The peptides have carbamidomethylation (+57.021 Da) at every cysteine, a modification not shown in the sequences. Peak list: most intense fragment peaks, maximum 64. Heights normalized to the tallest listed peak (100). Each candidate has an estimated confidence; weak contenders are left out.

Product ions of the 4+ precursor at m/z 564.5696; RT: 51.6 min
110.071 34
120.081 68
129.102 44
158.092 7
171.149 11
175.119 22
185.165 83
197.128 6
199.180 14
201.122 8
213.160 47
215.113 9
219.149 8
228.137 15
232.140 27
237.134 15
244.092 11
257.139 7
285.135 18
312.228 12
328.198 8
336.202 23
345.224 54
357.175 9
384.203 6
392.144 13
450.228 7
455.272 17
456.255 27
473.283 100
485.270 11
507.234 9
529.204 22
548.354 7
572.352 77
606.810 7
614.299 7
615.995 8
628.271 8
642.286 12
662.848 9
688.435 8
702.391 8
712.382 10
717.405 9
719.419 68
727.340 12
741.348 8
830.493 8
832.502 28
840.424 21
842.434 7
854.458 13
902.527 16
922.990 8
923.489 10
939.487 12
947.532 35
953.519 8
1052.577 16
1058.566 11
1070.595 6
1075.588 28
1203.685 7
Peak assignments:
175.119	y1
232.140	y2
345.224	y3
473.283	y4
572.352	y5
719.419	y6
832.502	y7
947.532	y8
1075.588	y9
1203.685	y10
854.458	y14²⁺
922.990	y15²⁺
213.160	b2
312.228	b3
548.354	b5
939.487	b8
1052.577	b9
712.382	b12²⁺
158.092	y1-NH3
215.113	y2-NH3
328.198	y3-NH3
455.272	y4-H2O
456.255	y4-NH3
702.391	y6-NH3
1058.566	y9-NH3
185.165	a2
237.134	internal-VH
244.092	internal-QD
257.139	internal-HF-CO
285.135	internal-HF
336.202	internal-VVH
357.175	internal-QDL
384.203	internal-VHF
392.144	internal-FED
485.270	internal-DLKQ
529.204	internal-HFED
110.071	imm H
120.081	imm F
923.489	y15²⁺ iso1
Hits: {"VLVVHFEDLKQDLFVQLGR": 0.99}
Calculated mass: 2254.2474 Da; Mass error: +0.8 ppm; Explained intensity: 78%; Observed mass: 2254.249 Da; Order taken from the database: V1-L2, F6-D8

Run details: Sample details: run type: standard. Peptides were fragmented with HCD. Source: synthetic peptides.